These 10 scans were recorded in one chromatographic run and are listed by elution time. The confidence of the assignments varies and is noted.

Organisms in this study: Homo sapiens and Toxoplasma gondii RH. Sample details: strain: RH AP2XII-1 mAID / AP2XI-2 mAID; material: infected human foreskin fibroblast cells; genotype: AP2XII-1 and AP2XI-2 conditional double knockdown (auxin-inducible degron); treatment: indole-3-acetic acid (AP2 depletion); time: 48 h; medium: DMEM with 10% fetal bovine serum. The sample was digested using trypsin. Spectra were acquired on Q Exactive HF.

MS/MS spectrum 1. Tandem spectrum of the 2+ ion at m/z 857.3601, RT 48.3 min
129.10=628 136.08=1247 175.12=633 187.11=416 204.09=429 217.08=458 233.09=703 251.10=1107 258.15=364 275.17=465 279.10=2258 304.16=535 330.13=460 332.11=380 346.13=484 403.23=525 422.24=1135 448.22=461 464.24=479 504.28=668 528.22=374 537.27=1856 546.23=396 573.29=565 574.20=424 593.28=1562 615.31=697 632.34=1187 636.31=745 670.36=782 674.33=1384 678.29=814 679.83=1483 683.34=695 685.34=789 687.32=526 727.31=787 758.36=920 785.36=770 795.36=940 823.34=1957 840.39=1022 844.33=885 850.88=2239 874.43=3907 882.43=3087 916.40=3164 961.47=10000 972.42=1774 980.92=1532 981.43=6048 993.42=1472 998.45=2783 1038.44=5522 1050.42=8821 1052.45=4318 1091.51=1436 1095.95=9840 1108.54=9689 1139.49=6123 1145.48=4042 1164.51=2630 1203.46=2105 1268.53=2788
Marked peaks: 464.24 [y4+], 593.28 [y5+ +E], 981.43 [y8+ +C(+57.02)EV], 1052.45 [y9+ +A], 1139.49 [y10+ +S], 1268.53 [y11+ +E], 187.11 [b2+ +VS], 129.10 [y1-H2O+], 674.33 [y6-H2O+]
Best candidate: VSEEESAC(+57.02)EVEETSK via the M+1 peak
Assignment confidence: confident
Calculated monoisotopic mass: 1711.7094 Da | Explained intensity: 18% | From protein: Uncharacterized protein (BN1205_091245, A0A125YG11) | Precursor neutral mass: 1712.706 Da (M+1 peak)

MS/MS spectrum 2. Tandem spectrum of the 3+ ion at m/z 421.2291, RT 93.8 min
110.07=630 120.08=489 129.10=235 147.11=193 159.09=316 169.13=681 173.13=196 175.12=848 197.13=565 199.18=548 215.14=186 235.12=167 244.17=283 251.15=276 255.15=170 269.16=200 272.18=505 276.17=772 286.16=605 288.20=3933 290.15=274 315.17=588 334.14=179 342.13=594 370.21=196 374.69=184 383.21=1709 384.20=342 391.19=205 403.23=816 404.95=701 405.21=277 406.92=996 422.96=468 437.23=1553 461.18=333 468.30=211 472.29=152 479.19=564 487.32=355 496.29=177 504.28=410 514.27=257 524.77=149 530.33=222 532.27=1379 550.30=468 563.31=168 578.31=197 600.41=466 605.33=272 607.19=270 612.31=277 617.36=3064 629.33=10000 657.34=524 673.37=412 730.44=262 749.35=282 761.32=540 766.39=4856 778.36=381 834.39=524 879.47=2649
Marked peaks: 175.12 [y1+ +R], 288.20 [y2+ +L], 403.23 [y3+ +D], 532.27 [y4+ +E], 629.33 [y5+ +P], 315.17 [y5++], 766.39 [y6+ +H], 879.47 [y7+ +I], 197.13 [b2+ +PV], 383.21 [b3+ +W], 496.29 [b4+ +I], 612.31 [y5-NH3+], 749.35 [y6-NH3+], 374.69 [y6-H2O++], 524.77 [y8-NH3++], 169.13 [a2+], 468.30 [a4+], 235.12 [int HP], 251.15 [int IH], 286.16 [int VW], 342.13 [int PED], 479.19 [int HPED], 110.07 [H immonium], 159.09 [W immonium]
Best candidate: PVWIHPEDLR
Assignment confidence: confident
Calculated monoisotopic mass: 1260.6615 Da | Explained intensity: 64% | From protein: DnaJ domain-containing protein (BN1205_073760, B9PKL4) | Precursor neutral mass: 1260.665 Da

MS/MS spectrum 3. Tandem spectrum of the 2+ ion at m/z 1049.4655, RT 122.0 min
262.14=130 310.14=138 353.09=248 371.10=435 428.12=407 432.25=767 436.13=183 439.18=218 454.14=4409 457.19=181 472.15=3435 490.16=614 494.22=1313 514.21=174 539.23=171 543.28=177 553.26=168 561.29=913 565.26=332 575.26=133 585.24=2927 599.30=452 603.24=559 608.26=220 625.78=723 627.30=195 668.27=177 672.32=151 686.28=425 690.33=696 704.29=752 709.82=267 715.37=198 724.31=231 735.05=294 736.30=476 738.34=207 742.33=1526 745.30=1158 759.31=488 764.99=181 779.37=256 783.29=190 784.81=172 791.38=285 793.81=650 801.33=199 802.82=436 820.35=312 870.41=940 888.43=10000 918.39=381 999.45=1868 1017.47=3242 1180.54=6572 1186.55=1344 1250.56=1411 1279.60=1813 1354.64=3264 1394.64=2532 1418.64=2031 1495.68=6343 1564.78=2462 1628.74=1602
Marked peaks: 262.14 [y2+ +DK], 432.25 [y4+ +GL], 561.29 [y5+ +E], 690.33 [y6+ +E], 791.38 [y7+ +T], 888.43 [y8+ +P], 1017.47 [y9+ +E], 1180.54 [y10+ +Y], 1279.60 [y11+ +V], 1394.64 [y12+ +D], 1495.68 [y13+ +T], 490.16 [b5+], 603.24 [b6+ +I], 704.29 [b7+ +T], 918.39 [b9+ +DV], 543.28 [y5-H2O+], 672.32 [y6-H2O+], 870.41 [y8-H2O+], 371.10 [b4-H2O+], 472.15 [b5-H2O+], 585.24 [b6-H2O+], 686.28 [b7-H2O+], 457.19 [int EPTE], 514.21 [int PTEEG], 627.30 [int PTEEGL]
Best candidate: C(+39.99)GSTTITDVYEPTEEGLDK
Assignment confidence: likely
Precursor neutral mass: 2096.916 Da

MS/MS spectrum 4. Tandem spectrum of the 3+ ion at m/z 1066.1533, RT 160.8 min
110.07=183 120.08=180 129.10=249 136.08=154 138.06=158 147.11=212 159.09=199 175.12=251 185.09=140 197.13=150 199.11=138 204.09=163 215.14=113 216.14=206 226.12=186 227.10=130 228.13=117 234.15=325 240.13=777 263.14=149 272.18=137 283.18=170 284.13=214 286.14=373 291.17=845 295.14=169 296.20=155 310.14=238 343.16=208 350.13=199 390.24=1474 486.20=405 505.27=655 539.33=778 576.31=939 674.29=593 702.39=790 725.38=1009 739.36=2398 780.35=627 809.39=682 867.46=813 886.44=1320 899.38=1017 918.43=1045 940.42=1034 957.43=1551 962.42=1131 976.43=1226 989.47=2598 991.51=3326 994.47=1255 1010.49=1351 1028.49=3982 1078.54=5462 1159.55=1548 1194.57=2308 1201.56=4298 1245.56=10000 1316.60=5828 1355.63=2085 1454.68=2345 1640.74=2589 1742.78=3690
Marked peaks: 147.11 [y1+ +K], 234.15 [y2+ +S], 291.17 [y3+ +G], 390.24 [y4+ +V], 505.27 [y5+ +D], 739.36 [y7+ +SF], 886.44 [y8+ +F], 1245.56 [y12+], 1316.60 [y13+ +A], 1355.63 [b13+], 1742.78 [b16+ +C(+57.02)LN], 940.42 [b17++ +H], 129.10 [y1-H2O+], 216.14 [y2-H2O+], 1010.49 [y10-H2O+], 185.09 [b2-H2O+], 286.14 [b3-H2O+], 228.13 [int LN], 110.07 [H immonium], 120.08 [F immonium]
Best candidate: TTTASGPLHC(+57.02)SEIC(+57.02)LNHAGC(+57.02)AAFSFDVGSK via the M+1 peak
Assignment confidence: probable
Calculated monoisotopic mass: 3194.4220 Da | Explained intensity: 41% | Precursor neutral mass: 3195.438 Da (M+1 peak)

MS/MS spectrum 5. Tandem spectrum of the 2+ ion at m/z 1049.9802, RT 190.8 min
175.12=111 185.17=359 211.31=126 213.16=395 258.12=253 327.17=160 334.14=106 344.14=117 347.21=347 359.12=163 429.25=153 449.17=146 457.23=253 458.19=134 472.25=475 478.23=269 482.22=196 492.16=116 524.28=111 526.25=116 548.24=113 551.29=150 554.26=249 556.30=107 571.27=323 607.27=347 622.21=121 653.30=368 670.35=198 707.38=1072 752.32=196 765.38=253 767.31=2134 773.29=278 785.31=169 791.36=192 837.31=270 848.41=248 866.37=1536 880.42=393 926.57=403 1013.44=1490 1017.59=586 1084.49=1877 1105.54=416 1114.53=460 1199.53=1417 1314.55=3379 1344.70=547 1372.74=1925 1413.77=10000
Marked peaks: 478.23 [y4+], 607.27 [y5+ +E], 767.31 [y6+ +C(+57.02)], 866.37 [y7+ +V], 1013.44 [y8+ +F], 1084.49 [y9+ +A], 1199.53 [y10+ +D], 1314.55 [y11+ +D], 213.16 [b2+ +IV], 556.30 [b5+ +VDE], 670.35 [b6+ +N], 653.30 [b6-NH3+], 185.17 [a2+], 344.14 [int VDE], 359.12 [int DEN], 449.17 [int DDAF], 458.19 [int VDEN], 492.16 [int C(+57.02)EMA]
Best candidate: IVVDENIDDAFVC(+57.02)EMAEK via the M+2 peak
Assignment confidence: probable
Alternative assignments: IVVDEN(+0.98)IDDAFVC(+57.02)EMAEK via the M+1 peak, unlikely
Calculated monoisotopic mass: 2095.9442 Da | Explained intensity: 41% | From protein: ATPase, AAA family domain-containing protein (BN1205_062690, B6KM09) | Precursor neutral mass: 2097.946 Da (M+2 peak)

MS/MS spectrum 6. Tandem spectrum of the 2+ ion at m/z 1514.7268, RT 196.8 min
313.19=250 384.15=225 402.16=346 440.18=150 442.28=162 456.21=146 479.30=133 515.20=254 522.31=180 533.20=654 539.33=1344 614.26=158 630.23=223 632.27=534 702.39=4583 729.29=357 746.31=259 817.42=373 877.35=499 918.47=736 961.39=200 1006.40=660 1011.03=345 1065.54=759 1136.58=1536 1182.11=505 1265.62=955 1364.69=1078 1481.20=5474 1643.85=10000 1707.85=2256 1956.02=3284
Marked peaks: 442.28 [y4+], 539.33 [y5+ +P], 702.39 [y6+ +Y], 817.42 [y7+ +D], 918.47 [y8+ +T], 1065.54 [y9+ +F], 1136.58 [y10+ +A], 1265.62 [y11+ +E], 1364.69 [y12+ +V], 1707.85 [y15+ +PM(+15.99)V], 402.16 [b5+], 533.20 [b6+ +M], 632.27 [b7+ +V], 746.31 [b8+ +N], 877.35 [b9+ +M], 1006.40 [b10+ +E], 522.31 [y5-NH3+], 1643.85 [y15-CH4SO+], 1956.02 [y18-CH4SO+], 384.15 [b5-H2O+], 515.20 [b6-H2O+], 614.26 [b7-H2O+], 729.29 [b8-NH3+], 1481.20 [precursor-CH4SO++], 313.19 [int PSK]
Best candidate: SGDAAMVNMEPSKPM(+15.99)VVEAFTDYPPLGR via the M+3 peak
Assignment confidence: confident
Calculated monoisotopic mass: 3024.4031 Da | Explained intensity: 96% | From protein: Elongation factor 1-alpha (BN1205_013060, A0A0F7US18) | Precursor neutral mass: 3027.439 Da (M+3 peak)

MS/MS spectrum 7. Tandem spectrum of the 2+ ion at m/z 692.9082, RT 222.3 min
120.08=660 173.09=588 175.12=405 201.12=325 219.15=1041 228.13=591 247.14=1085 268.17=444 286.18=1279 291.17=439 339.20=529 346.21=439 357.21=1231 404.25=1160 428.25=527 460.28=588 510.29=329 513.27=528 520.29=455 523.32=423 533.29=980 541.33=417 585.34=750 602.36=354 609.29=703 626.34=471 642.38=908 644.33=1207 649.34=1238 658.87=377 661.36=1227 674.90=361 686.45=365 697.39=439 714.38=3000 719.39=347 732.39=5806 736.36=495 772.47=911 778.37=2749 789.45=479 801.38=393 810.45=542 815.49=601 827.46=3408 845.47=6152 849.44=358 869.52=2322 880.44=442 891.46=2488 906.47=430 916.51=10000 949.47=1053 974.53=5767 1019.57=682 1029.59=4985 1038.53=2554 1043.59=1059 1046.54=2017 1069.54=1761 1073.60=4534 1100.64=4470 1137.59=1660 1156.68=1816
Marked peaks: 460.28 [y4+], 686.45 [y6+ +LL], 815.49 [y7+ +E], 1043.59 [y9+ +EV], 1156.68 [y10+ +L], 228.13 [b2+ +VQ]
Best candidate: VQLEVELLALEK via the M+1 peak
Assignment confidence: unlikely
Precursor neutral mass: 1383.802 Da (M+1 peak)

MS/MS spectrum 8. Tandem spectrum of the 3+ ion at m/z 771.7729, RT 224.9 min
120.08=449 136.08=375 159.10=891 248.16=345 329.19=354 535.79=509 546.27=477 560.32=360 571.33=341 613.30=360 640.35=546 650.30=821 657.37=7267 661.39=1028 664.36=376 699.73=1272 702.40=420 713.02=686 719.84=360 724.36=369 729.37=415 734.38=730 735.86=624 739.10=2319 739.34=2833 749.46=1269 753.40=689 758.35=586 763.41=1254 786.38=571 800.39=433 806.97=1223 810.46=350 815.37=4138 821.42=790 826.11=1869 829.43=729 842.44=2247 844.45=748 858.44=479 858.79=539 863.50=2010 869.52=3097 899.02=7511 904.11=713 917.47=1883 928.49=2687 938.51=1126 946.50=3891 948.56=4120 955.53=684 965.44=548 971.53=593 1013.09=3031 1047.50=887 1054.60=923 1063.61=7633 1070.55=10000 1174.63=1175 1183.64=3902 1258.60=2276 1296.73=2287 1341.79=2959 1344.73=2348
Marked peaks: 560.32 [y5+], 657.37 [y6+ +P], 329.19 [y6++], 869.52 [y8+ +VL], 1341.79 [y12+], 749.46 [y13++ +R], 806.97 [y14++ +D], 863.50 [y15++ +L], 899.02 [y16++ +A], 948.56 [y17++ +V], 1013.09 [y18++ +E], 1063.61 [y19++ +T], 971.53 [b9+], 1344.73 [b12+ +PLY], 640.35 [y6-NH3+], 1054.60 [y19-H2O++], 664.36 [b12-NH3++], 763.41 [b14-NH3++], 136.08 [Y immonium]
Best candidate: SVTEVALDRPLYVVLPANSLR via the M+1 peak
Assignment confidence: confident
Calculated monoisotopic mass: 2311.2900 Da | Explained intensity: 43% | Precursor neutral mass: 2312.297 Da (M+1 peak)

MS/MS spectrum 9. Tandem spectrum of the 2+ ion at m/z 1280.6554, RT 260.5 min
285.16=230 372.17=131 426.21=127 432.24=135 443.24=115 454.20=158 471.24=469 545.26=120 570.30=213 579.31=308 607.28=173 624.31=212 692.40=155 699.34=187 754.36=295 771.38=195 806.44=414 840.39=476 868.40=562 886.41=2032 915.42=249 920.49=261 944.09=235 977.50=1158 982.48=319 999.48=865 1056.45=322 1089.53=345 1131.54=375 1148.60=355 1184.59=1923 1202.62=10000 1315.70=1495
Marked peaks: 432.24 [y4+], 579.31 [y5+ +F], 692.40 [y6+ +I], 806.44 [y8+ +GG], 920.49 [y9+ +N], 977.50 [y10+ +G], 1202.62 [y12+ +PQ], 1315.70 [y13+ +I], 285.16 [b3+ +VNA], 471.24 [b4+ +W], 570.30 [b5+ +V], 699.34 [b6+ +E], 915.42 [b8+ +DT], 1184.59 [y12-H2O+], 454.20 [b4-NH3+], 1056.45 [b10-NH3+], 443.24 [a4+], 372.17 [int NAW]
Best candidate: VNAWVEDTTGGLIPQGNGGIFDIGK via the M+2 peak
Assignment confidence: confident
Calculated monoisotopic mass: 2557.2813 Da | Explained intensity: 73% | From protein: Putative transmembrane protein (BN1205_014440, A0A0F7UMW9) | Precursor neutral mass: 2559.296 Da (M+2 peak)

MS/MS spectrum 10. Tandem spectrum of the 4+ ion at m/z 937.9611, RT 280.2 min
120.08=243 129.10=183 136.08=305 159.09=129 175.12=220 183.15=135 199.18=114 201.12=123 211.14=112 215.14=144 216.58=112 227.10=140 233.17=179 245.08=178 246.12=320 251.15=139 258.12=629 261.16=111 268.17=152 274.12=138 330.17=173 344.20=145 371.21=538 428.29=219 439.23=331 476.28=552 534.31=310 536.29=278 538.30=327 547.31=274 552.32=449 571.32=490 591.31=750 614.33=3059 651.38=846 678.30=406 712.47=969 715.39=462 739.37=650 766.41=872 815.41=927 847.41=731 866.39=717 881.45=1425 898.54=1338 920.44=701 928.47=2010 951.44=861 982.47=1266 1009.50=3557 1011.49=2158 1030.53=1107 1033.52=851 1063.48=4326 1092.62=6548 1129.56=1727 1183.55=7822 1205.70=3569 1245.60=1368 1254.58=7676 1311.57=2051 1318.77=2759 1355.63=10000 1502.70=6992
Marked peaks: 175.12 [y1+ +R], 712.47 [y6+], 898.54 [y8+ +AD], 1092.62 [y10+ +GH], 1205.70 [y11+ +L], 1318.77 [y12+ +L], 251.15 [b2+ +LH], 439.23 [b4+ +ST], 552.32 [b5+ +I], 651.38 [b6+ +V], 766.41 [b7+ +D], 1311.57 [b12+], 538.30 [y10-NH3++], 534.31 [b5-H2O+], 866.39 [b16-H2O++], 136.08 [Y immonium]
Best candidate: LHSTIVDEDGDEYSTSAYESMVLLGHADTPLLLR via the M+1 peak
Assignment confidence: probable
Calculated monoisotopic mass: 3746.7985 Da | Explained intensity: 25% | From protein: Uncharacterized protein (BN1205_090790, A0A125YJX6) | Precursor neutral mass: 3747.815 Da (M+1 peak)